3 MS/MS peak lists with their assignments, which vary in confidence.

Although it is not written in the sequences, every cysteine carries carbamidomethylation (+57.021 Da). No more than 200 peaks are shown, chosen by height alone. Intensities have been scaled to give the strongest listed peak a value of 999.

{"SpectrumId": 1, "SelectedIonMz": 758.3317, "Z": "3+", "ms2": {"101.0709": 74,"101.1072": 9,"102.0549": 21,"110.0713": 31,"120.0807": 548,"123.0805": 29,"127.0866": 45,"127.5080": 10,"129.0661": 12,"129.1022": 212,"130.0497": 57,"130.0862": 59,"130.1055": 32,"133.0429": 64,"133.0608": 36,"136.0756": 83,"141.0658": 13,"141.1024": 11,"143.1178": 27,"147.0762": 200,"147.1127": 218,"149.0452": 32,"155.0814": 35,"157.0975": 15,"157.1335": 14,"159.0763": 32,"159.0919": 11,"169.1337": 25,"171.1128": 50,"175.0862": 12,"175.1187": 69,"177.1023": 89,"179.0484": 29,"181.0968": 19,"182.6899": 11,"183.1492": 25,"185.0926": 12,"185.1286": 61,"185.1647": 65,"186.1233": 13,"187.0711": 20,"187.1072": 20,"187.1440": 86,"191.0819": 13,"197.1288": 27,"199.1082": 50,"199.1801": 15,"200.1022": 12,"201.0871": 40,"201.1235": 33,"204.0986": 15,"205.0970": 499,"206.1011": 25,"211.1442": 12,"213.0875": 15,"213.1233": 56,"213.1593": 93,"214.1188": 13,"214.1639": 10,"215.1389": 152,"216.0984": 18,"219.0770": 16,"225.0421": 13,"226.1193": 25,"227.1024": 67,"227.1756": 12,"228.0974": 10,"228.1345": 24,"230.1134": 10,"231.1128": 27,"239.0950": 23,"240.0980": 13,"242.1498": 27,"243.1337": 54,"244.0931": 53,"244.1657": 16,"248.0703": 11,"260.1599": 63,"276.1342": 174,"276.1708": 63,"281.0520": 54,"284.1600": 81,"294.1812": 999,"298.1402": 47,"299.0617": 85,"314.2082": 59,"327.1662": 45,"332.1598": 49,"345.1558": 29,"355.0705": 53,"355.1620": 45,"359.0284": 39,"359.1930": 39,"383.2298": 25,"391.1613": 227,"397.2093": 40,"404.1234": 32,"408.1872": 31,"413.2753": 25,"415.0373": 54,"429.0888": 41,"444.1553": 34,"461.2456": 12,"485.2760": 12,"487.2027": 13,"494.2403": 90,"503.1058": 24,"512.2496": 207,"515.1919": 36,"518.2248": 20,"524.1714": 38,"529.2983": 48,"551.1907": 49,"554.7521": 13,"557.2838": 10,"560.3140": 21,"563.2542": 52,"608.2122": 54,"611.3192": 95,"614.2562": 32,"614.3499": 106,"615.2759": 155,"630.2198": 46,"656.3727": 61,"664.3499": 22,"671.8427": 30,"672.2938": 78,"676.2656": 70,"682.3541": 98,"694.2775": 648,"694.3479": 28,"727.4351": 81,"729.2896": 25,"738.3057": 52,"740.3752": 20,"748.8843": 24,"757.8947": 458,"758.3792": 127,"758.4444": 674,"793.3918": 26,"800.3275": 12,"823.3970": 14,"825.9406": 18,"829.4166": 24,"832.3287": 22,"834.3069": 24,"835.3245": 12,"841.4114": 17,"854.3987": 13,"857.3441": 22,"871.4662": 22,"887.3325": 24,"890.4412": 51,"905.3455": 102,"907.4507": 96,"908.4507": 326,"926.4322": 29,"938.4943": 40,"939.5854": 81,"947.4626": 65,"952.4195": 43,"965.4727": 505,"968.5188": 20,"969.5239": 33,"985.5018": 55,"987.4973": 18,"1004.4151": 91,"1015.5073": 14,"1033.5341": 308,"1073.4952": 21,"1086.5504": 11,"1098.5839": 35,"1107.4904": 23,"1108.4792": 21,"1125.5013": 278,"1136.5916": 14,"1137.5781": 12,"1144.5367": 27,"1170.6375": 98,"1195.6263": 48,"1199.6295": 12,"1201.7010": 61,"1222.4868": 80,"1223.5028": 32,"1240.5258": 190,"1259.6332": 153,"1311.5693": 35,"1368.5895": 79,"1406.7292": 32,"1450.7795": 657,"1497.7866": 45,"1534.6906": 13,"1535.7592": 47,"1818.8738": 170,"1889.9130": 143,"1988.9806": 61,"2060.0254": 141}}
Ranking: no peptide assigned

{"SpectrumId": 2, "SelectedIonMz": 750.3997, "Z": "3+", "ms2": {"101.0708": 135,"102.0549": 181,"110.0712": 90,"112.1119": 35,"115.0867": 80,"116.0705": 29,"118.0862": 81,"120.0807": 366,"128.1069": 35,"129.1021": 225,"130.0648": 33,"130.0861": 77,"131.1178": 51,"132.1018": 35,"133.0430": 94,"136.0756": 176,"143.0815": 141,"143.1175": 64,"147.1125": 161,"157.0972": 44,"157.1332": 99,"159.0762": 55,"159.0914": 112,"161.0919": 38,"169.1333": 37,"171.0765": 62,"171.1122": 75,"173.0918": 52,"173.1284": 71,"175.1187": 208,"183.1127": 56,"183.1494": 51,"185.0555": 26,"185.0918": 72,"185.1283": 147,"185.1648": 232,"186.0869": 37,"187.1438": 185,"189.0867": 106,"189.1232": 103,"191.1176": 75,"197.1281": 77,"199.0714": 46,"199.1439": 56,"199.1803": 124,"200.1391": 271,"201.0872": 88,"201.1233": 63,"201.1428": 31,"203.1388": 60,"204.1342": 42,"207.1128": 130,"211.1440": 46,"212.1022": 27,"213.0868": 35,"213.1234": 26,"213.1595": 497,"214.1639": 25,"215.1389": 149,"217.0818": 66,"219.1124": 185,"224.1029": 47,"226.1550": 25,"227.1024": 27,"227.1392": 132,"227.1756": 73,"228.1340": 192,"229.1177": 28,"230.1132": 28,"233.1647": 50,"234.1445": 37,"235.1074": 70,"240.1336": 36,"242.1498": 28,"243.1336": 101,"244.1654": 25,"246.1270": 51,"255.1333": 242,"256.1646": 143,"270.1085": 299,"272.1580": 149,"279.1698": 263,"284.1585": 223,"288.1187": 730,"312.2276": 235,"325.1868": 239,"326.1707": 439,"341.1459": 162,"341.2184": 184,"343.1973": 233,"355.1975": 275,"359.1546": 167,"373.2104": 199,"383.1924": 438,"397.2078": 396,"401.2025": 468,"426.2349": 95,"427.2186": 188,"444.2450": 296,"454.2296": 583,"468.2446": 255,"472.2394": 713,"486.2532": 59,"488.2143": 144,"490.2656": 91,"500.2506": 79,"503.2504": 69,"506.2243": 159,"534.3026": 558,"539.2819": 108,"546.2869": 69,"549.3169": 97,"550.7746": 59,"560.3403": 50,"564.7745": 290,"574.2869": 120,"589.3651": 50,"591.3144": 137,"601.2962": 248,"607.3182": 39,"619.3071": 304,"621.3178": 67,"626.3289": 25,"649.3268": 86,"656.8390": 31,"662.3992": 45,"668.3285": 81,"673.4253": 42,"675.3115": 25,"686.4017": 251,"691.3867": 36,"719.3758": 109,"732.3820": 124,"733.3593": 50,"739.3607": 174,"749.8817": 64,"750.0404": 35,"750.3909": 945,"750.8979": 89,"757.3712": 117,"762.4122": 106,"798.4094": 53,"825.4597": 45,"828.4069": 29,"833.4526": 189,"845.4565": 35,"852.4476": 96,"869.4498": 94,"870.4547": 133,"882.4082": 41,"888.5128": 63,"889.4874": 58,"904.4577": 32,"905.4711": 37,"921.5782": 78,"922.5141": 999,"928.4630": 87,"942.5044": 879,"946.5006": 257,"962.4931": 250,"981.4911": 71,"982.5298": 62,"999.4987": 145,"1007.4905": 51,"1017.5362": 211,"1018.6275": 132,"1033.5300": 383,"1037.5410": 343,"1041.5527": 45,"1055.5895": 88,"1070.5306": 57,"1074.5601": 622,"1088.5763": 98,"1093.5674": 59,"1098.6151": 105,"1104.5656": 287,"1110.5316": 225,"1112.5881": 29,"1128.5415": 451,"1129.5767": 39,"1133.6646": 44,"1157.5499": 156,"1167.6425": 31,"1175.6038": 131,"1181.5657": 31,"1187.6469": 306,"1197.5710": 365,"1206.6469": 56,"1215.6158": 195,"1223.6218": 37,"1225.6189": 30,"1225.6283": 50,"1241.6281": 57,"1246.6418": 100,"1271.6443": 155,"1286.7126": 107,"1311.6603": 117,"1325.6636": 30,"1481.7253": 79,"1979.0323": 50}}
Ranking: none found

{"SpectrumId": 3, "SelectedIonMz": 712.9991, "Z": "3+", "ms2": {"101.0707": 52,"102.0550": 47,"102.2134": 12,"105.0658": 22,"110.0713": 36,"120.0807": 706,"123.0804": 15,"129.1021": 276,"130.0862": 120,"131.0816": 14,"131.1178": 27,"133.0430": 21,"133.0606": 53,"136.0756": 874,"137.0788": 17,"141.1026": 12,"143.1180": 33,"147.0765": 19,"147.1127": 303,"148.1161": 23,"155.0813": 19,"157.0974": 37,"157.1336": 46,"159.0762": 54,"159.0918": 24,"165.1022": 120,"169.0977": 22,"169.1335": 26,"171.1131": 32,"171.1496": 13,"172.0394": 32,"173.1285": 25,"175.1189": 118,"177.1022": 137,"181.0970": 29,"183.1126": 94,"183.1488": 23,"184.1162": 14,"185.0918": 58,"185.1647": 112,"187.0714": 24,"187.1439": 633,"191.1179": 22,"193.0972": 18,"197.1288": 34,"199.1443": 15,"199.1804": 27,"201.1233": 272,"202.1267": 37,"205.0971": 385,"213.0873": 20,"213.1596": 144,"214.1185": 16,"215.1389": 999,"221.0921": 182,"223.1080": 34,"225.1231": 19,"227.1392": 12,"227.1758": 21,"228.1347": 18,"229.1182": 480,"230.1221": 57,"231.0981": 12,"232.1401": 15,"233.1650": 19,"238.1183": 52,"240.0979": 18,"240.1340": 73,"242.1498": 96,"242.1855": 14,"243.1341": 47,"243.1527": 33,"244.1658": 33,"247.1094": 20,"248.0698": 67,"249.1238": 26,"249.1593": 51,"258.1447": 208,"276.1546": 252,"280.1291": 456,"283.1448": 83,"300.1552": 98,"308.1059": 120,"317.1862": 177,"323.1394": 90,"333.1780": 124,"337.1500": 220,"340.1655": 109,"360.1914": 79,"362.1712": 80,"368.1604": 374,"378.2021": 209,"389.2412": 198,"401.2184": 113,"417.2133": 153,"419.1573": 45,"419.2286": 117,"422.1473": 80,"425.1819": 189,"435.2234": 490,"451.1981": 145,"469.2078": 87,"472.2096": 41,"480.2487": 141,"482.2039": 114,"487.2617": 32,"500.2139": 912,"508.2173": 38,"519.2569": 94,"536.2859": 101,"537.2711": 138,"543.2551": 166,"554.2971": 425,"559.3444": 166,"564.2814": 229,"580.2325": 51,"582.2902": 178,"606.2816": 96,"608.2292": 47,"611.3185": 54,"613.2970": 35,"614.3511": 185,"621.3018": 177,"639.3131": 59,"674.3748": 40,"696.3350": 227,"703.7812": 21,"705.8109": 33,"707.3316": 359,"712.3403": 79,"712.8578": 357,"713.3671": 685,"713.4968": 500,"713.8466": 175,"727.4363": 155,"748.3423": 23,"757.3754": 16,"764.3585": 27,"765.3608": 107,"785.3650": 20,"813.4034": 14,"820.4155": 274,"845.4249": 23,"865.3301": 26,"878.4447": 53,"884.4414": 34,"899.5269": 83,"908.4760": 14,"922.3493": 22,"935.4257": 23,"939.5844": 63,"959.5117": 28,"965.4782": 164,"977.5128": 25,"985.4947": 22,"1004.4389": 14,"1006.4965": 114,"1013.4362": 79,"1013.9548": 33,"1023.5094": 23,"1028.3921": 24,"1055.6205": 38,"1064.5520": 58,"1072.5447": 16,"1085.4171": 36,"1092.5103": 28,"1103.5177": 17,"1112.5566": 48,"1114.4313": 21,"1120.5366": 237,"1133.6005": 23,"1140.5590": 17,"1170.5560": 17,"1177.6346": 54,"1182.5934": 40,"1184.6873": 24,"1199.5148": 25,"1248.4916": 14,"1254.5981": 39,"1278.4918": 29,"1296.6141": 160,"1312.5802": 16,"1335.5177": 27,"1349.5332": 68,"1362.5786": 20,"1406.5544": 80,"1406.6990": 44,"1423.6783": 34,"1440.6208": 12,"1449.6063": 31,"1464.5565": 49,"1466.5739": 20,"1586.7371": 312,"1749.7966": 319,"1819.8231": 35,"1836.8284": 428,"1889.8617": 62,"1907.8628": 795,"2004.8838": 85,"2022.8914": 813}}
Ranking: no peptide assigned

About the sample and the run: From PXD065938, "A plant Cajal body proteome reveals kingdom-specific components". The sample analysed here came from Nicotiana benthamiana. Formaldehyde-fixed leaves; FANS then FAPS of CoilinA-GFP particles, ultracentrifugation; or TurboID biotin labelling with streptavidin enrichment. SDS-PAGE in-gel digestion, C18 StageTips; nanoLC-MS/MS on Exploris 480 (top20 HCD) or Q Exactive HF (top7). Digested with trypsin. Charge deconvolution was applied to those fragments whose charge was readable.